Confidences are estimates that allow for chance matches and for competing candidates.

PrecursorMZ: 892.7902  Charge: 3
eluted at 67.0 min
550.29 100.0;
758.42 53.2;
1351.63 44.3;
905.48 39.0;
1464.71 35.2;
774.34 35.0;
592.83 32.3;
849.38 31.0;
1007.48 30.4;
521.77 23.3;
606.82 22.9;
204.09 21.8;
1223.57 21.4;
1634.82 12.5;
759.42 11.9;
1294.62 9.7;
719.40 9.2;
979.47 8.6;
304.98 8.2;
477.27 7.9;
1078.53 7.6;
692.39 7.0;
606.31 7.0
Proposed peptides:
1) RLLPYDFHGILGATDC(cam)QIESSKR (99%)
Elemental formula: C117H186N34O36S | Theoretical neutral mass: 2675.3490 Da | Mass error: -0.1 ppm | Share of listed intensity explained: 73% | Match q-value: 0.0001 | Precursor neutral mass: 2675.349 Da
Labelled peaks:
| m/z | ion |
|---|---|
| 477.27 | y(4) |
| 606.31 | y(5) |
| 719.40 | y(6) |
| 1007.48 | y(8) |
| 1223.57 | y(10) |
| 1294.62 | y(11) |
| 1351.63 | y(12) |
| 1464.71 | y(13) |
| 1634.82 | y(15) |
| 758.42 | b(6) |
| 905.48 | b(7) |
| 521.77 | b(8)++ |
| 550.29 | b(9)++ |
| 606.82 | b(10)++ |
| 979.47 | b(17)++ |

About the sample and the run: Sample from Dreissena polymorpha. The protein sample was treated with trypsin for digestion. Tandem mass spectra were obtained on Q Exactive HF.